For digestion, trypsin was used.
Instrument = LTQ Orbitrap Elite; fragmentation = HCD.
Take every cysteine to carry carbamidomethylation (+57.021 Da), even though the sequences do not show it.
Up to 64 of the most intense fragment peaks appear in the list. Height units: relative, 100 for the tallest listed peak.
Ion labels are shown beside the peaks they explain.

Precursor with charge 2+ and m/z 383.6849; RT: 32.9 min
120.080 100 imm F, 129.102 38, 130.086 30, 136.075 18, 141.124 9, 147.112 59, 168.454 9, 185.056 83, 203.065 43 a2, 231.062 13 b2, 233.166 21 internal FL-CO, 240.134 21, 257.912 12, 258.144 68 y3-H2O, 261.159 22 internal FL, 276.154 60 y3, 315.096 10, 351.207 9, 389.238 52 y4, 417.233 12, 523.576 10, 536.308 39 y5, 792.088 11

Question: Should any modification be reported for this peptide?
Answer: No modification to report.

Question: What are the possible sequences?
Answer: {"DDFLGSL": 0.85, "something unlisted": 0.15}

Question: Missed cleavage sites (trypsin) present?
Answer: Count: 0.

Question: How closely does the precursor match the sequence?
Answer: Since the calculated m/z is 383.6845, the error works out to +1.0 ppm.

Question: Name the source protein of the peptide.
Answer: Extended synaptotagmin-2 (ESYT2, A0FGR8), residues 466 to 472; number of other genes with the same peptide: 2.

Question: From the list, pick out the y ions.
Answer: y3, y4 and y5.